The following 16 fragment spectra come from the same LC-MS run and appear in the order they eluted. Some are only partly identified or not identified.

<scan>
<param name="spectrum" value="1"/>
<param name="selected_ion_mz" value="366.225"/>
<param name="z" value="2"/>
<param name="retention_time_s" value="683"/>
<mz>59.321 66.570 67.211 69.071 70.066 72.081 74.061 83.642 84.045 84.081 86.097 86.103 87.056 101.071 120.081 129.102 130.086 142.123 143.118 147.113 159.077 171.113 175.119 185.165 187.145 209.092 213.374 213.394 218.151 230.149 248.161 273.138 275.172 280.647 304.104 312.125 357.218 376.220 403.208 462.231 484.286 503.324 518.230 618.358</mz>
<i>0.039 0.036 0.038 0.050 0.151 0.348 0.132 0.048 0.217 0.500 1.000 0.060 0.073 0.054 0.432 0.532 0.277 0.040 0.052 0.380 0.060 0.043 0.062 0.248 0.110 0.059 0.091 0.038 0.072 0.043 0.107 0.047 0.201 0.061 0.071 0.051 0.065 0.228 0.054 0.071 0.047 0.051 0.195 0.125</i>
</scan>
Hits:
- KGAVQTK [0.25]
Marked peaks: 72.081 -> V immonium; 74.061 -> T immonium; 84.045 -> Q-17 immonium; 84.081 -> K-17 immonium; 101.071 -> Q immonium; 129.102 -> y1-18; 130.086 -> y1-17; 147.113 -> y1; 230.149 -> y2-18; 248.161 -> y2; 357.218 -> prec-18^2+; 376.220 -> y3; 484.286 -> b5

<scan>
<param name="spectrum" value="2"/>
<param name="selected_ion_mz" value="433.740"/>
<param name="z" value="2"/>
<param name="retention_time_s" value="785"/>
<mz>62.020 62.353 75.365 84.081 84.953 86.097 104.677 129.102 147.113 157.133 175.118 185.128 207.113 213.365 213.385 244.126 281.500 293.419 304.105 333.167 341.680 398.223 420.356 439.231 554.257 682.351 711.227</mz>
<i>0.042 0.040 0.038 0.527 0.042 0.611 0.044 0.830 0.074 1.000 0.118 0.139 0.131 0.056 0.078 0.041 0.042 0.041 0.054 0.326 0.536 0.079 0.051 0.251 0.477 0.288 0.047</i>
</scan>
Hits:
- AIKDTYR [0.85]
PTMs: none; Intensity explained: 73%
Marked peaks: 84.081 -> K-17 immonium; 86.097 -> L/I immonium; 157.133 -> a2; 175.118 -> y1; 185.128 -> b2; 333.167 -> y5-17^2+; 341.680 -> y5^2+; 398.223 -> y6^2+; 439.231 -> y3; 554.257 -> y4; 682.351 -> y5

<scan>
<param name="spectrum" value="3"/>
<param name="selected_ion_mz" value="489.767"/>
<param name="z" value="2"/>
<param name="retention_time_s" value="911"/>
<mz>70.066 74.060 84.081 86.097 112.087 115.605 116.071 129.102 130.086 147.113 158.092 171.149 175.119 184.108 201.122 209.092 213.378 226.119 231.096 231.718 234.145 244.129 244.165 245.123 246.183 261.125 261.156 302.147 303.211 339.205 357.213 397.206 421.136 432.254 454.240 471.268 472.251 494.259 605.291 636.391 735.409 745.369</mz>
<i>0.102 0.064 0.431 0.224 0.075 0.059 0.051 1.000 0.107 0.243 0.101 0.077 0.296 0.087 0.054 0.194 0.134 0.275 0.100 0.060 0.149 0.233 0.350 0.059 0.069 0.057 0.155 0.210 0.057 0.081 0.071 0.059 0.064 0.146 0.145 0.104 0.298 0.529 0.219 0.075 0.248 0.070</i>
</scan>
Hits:
- DKIQPYSK [0.98]
PTMs: none; Intensity explained: 57%
Marked peaks: 70.066 -> P immonium; 84.081 -> K-17 immonium; 86.097 -> L/I immonium; 129.102 -> y1-18; 130.086 -> y1-17; 147.113 -> y1; 226.119 -> b2-18; 234.145 -> y2; 244.129 -> b2; 339.205 -> b3-18; 357.213 -> b3; 397.206 -> y3; 432.254 -> y7^2+; 494.259 -> y4; 605.291 -> y5-17; 735.409 -> y6

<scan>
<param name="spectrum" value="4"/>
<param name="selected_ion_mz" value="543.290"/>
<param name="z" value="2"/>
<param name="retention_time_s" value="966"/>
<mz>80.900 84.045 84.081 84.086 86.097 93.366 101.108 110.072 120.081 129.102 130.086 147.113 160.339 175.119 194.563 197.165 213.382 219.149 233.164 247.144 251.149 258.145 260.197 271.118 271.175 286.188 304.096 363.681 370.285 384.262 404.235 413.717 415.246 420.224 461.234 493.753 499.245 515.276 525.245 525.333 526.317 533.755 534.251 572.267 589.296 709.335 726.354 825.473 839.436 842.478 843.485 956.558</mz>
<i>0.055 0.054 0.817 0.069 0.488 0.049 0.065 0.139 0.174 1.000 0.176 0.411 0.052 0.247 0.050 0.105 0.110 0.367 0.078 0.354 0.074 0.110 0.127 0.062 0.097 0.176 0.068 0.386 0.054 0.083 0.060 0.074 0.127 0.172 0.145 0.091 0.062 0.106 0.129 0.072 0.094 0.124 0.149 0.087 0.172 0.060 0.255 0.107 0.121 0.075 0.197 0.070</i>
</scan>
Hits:
- VFIHQANEK [0.98]
PTMs: none; Intensity explained: 66%
Marked peaks: 84.045 -> E-18 immonium; 84.081 -> K-17 immonium; 86.097 -> L/I immonium; 101.108 -> K immonium; 110.072 -> H immonium; 120.081 -> F immonium; 129.102 -> y1-18; 130.086 -> y1-17; 147.113 -> y1; 219.149 -> a2; 247.144 -> b2; 251.149 -> int. IH; 258.145 -> y2-18; 363.681 -> y6^2+; 420.224 -> y7^2+; 461.234 -> y4; 493.753 -> y8^2+; 572.267 -> y5-17; 589.296 -> y5; 709.335 -> y6-17; 726.354 -> y6; 839.436 -> y7

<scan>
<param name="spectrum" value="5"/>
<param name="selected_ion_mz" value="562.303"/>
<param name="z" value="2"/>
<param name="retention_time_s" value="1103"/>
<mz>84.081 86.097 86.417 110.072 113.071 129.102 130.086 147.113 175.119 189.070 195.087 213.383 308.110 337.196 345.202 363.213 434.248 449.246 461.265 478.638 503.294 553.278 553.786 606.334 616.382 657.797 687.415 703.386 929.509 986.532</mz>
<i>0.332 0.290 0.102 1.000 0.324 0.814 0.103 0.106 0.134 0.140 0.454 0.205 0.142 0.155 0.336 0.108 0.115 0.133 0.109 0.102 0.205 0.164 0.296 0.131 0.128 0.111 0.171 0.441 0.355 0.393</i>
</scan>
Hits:
- HGNQALSLQR [0.98]
PTMs: none; Intensity explained: 45%
Marked peaks: 86.097 -> L/I immonium; 110.072 -> H immonium; 175.119 -> y1; 195.087 -> b2; 503.294 -> y4; 553.786 -> prec-17^2+; 616.382 -> y5; 687.415 -> y6; 929.509 -> y8; 986.532 -> y9

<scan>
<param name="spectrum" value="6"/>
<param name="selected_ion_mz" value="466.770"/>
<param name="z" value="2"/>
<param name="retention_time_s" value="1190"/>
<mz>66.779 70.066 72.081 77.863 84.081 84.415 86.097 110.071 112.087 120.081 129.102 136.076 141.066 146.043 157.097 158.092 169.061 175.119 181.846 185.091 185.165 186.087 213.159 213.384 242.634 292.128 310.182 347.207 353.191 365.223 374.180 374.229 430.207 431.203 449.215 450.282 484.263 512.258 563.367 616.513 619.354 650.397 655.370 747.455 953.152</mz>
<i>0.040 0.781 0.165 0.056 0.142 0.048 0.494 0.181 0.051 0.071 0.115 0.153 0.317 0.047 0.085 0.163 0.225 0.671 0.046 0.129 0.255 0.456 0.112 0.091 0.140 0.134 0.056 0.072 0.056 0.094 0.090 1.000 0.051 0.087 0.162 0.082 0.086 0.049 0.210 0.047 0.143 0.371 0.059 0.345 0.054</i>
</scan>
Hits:
- ANPSLFRK [0.75]
Marked peaks: 70.066 -> P immonium; 84.081 -> K-17 immonium; 86.097 -> L/I immonium; 112.087 -> R-17 immonium; 120.081 -> F immonium; 129.102 -> y1-18; 157.097 -> int. PS-28; 158.092 -> a2; 169.061 -> b2-17; 185.091 -> int. PS; 186.087 -> b2; 365.223 -> y6-18^2+; 374.229 -> y6^2+; 450.282 -> y3; 563.367 -> y4; 650.397 -> y5; 747.455 -> y6

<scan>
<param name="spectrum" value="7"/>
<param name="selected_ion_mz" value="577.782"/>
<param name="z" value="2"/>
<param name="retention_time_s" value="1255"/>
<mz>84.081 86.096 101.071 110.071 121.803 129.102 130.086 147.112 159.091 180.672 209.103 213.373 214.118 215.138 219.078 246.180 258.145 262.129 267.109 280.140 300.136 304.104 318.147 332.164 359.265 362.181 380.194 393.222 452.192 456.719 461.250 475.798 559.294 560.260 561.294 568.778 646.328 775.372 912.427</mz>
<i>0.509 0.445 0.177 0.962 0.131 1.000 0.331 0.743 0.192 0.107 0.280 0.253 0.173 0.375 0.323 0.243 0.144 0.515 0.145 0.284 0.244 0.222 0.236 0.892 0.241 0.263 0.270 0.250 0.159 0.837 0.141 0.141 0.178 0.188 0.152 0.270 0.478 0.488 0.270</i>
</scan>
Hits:
- EIHEGQWQK [0.90]
PTMs: none; Intensity explained: 61%
Marked peaks: 84.081 -> K-17 immonium; 86.096 -> L/I immonium; 101.071 -> Q immonium; 110.071 -> H immonium; 129.102 -> y1-18; 130.086 -> y1-17; 147.112 -> y1; 159.091 -> W immonium; 215.138 -> a2; 258.145 -> y2-17; 267.109 -> int. HE; 362.181 -> b3-18; 380.194 -> b3; 456.719 -> y7^2+; 461.250 -> y3; 568.778 -> prec-18^2+; 646.328 -> y5; 775.372 -> y6; 912.427 -> y7

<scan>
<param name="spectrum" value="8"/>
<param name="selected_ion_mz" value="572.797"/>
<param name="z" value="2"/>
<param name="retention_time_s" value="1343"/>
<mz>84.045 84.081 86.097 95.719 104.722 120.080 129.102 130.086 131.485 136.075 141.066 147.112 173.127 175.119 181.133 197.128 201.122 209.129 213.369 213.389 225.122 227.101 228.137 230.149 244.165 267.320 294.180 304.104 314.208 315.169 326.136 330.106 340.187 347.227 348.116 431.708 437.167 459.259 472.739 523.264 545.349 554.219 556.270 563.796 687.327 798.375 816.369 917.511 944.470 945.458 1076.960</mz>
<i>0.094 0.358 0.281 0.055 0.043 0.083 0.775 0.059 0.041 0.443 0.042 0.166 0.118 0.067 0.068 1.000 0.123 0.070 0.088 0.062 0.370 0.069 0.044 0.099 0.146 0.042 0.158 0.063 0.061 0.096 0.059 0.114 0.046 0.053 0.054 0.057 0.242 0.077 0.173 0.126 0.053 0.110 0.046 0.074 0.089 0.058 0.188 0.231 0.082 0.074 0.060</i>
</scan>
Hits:
- VTKETYEFK [0.95]
PTMs: none; Intensity explained: 44%
Marked peaks: 84.045 -> E-18 immonium; 84.081 -> K-17 immonium; 120.080 -> F immonium; 129.102 -> y1-18; 130.086 -> y1-17; 136.075 -> Y immonium; 147.112 -> y1; 173.127 -> a2; 201.122 -> b2; 294.180 -> y2; 472.739 -> y7^2+; 523.264 -> y8^2+; 563.796 -> prec-18^2+; 687.327 -> y5; 798.375 -> y6-18; 816.369 -> y6; 944.470 -> y7

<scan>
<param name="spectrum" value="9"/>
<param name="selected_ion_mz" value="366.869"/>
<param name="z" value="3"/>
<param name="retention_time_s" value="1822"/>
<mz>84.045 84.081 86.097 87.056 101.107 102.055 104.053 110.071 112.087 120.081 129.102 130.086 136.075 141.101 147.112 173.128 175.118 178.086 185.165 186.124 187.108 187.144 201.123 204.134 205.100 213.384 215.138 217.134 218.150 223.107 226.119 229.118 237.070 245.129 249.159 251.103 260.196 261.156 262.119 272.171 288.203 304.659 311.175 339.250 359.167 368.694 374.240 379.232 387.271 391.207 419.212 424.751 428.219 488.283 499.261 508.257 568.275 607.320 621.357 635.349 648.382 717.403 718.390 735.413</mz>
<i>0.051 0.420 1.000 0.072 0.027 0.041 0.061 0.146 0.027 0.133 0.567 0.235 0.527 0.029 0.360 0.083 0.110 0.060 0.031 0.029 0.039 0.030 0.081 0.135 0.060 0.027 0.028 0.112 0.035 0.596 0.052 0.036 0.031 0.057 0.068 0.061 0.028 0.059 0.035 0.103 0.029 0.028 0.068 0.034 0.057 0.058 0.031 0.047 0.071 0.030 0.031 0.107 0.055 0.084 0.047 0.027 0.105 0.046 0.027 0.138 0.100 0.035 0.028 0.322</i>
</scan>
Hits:
- SYISFRPTK [0.70]
Marked peaks: 84.081 -> K-17 immonium; 86.097 -> L/I immonium; 101.107 -> K immonium; 112.087 -> R-17 immonium; 120.081 -> F immonium; 129.102 -> y1-18; 130.086 -> y1-17; 136.075 -> Y immonium; 147.112 -> y1; 173.128 -> int. IS-28; 201.123 -> int. IS; 223.107 -> a2; 251.103 -> b2; 368.694 -> b6-18^2+; 391.207 -> int. SFR; 424.751 -> y7^2+; 648.382 -> y5; 717.403 -> y6-18; 718.390 -> y6-17; 735.413 -> y6

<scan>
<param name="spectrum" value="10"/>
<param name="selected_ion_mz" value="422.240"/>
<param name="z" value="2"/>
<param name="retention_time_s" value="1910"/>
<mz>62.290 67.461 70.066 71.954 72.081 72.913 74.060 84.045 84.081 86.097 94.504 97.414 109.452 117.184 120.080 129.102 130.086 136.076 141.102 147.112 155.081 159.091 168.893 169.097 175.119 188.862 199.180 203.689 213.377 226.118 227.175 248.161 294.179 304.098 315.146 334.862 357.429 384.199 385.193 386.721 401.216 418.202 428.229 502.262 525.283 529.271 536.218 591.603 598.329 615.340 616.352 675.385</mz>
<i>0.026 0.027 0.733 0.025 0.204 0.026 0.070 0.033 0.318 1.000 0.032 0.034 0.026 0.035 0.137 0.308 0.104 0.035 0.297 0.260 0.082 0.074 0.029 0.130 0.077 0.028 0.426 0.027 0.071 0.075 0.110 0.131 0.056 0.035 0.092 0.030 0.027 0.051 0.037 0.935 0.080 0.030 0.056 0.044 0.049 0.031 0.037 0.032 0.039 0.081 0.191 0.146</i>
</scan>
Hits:
- APGAWITK [0.55]
Marked peaks: 70.066 -> P immonium; 74.060 -> T immonium; 84.081 -> K-17 immonium; 86.097 -> L/I immonium; 129.102 -> y1-18; 130.086 -> y1-17; 141.102 -> a2; 147.112 -> y1; 155.081 -> int. PG; 159.091 -> W immonium; 169.097 -> b2; 226.118 -> b3; 248.161 -> y2; 315.146 -> int. GAW; 386.721 -> y7^2+; 401.216 -> int. WIT; 428.229 -> int. GAWI; 525.283 -> int. PGAWI; 675.385 -> y6

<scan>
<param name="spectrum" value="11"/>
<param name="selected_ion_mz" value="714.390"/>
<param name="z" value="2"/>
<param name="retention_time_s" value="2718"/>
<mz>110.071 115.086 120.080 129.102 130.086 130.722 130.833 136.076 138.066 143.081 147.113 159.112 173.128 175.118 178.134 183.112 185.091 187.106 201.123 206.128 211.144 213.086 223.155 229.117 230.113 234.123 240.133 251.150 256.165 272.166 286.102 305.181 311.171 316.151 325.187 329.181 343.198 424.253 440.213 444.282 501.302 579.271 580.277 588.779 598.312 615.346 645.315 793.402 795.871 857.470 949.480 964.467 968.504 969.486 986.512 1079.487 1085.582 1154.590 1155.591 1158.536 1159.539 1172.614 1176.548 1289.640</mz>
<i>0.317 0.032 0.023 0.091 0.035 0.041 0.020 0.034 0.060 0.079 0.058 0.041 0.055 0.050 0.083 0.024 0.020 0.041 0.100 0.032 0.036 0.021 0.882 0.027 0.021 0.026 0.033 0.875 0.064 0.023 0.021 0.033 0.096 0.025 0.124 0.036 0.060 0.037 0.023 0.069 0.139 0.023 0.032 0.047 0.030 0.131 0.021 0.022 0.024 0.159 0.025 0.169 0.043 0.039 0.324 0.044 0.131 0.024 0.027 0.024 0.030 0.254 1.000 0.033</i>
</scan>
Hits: not identified

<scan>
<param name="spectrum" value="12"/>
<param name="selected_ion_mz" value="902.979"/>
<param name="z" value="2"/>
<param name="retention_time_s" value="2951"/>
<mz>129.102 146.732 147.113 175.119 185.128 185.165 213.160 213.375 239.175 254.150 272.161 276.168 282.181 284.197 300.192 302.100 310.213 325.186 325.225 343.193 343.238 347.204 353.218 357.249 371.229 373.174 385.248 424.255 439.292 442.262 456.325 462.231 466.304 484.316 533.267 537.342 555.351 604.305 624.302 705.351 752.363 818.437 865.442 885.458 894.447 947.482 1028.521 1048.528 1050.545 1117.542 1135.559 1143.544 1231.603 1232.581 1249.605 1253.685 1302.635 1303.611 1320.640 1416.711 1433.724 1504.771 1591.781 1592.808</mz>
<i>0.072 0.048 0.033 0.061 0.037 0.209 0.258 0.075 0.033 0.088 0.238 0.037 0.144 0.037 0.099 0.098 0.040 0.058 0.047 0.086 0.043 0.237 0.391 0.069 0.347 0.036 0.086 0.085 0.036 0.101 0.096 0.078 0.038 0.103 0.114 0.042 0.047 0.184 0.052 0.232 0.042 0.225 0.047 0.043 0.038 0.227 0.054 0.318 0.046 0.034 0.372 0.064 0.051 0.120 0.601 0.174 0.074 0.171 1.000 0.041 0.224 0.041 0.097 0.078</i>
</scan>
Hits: unidentified
Seems to contain ions of: VLSAIANSTELTAADATR/2 at m/z 902.48, with 175.119 -> y1; 213.160 -> b2; 276.168 -> y2; 300.192 -> b3; 347.204 -> y3; 371.229 -> b4; 462.231 -> y4; 484.316 -> b5; 533.267 -> y5; 555.351 -> b6; 604.305 -> y6; 705.351 -> y7; 818.437 -> y8; 947.482 -> y9; 1048.528 -> y10; 1135.559 -> y11; 1249.605 -> y12; 1320.640 -> y13; 1433.724 -> y14

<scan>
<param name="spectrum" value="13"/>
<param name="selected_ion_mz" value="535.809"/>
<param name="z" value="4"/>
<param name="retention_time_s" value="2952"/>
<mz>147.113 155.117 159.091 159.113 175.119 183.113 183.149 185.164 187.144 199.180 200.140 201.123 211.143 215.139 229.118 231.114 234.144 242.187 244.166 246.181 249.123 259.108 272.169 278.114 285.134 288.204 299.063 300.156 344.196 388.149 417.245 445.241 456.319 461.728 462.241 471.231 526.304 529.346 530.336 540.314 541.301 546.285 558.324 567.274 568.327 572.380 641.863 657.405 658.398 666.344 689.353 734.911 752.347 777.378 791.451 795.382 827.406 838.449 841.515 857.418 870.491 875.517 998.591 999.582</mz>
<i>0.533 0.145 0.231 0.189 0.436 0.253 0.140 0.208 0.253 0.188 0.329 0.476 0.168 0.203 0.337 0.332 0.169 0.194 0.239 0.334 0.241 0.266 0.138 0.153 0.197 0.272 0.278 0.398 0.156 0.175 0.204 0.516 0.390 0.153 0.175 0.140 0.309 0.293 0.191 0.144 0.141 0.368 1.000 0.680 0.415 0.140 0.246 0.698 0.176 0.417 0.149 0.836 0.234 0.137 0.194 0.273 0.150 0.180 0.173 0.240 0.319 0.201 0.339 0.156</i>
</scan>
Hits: no peptide assigned

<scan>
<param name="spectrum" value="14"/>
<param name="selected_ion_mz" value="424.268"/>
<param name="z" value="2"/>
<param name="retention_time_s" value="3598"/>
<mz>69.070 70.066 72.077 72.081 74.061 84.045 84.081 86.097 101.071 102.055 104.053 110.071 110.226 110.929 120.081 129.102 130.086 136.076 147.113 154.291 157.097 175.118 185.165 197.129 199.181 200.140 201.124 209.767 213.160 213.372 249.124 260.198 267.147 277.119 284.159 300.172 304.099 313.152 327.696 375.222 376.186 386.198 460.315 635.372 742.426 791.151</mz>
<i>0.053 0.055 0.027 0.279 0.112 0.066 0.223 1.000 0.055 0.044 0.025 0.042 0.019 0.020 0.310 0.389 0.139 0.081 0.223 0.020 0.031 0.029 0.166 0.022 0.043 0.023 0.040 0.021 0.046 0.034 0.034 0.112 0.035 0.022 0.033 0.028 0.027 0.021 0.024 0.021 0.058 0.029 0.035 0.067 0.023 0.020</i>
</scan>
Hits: unidentified

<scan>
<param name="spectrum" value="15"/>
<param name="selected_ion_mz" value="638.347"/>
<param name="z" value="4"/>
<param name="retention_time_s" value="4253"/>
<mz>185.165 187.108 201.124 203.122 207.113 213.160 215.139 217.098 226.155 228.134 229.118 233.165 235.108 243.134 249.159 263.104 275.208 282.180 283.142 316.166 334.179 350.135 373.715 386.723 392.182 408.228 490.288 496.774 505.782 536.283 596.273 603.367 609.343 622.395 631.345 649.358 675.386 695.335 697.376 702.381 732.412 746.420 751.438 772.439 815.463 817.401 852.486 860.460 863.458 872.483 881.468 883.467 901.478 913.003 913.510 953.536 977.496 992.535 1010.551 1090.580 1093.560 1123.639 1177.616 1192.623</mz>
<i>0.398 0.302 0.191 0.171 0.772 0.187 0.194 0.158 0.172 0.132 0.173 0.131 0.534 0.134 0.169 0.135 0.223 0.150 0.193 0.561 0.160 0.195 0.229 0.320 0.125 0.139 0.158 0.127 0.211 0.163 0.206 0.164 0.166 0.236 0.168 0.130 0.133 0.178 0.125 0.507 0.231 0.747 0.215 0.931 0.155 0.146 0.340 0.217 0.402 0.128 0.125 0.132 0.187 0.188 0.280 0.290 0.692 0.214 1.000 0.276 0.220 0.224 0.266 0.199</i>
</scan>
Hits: unassigned
Seems to contain ions of: YADFVVVEENPLQNFK/3 at m/z 637.99, with 235.108 -> b2; 350.135 -> b3; 536.283 -> y4; 596.273 -> b5; 695.335 -> b6; 746.420 -> y6; 860.460 -> y7

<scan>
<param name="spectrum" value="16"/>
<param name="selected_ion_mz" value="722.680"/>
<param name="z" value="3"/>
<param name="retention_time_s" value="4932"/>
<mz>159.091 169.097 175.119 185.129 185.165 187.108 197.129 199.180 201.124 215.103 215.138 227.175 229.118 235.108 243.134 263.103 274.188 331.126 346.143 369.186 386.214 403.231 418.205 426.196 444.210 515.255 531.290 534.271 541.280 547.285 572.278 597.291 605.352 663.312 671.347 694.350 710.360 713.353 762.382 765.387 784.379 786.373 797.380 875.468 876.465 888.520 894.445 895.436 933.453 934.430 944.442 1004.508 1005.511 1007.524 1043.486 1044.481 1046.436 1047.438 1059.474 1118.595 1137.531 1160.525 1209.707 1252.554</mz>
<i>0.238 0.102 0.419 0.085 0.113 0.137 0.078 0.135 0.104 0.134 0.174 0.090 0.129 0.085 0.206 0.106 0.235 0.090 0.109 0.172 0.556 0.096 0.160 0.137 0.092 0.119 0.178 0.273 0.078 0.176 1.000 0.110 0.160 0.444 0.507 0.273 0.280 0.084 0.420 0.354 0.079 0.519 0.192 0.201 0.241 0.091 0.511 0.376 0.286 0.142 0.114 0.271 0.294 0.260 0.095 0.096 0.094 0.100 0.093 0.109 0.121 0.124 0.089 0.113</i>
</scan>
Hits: unassigned

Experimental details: Taxon: Maribacter sp. MAR_2009_72. The study asks how particle-associated Maribacter strains degrade laminarin without a canonical polysaccharide utilization locus. Maribacter sp. MAR_2009_72 was grown on limiting casamino acids alone or with added laminarin, glucose or galactose, in triplicate cultures, and whole-cell proteomes were compared. Sample details: strain: MAR_2009_72 (DSM 29384); material: cells; medium: HaHa_100V with 0.3 g/L casamino acids; treatment: galactose; dose: 2 g/L; time: harvest at OD600 0.25. The peptides come from proteins digested with trypsin. Fragmentation: HCD; instrument: Q Exactive HF.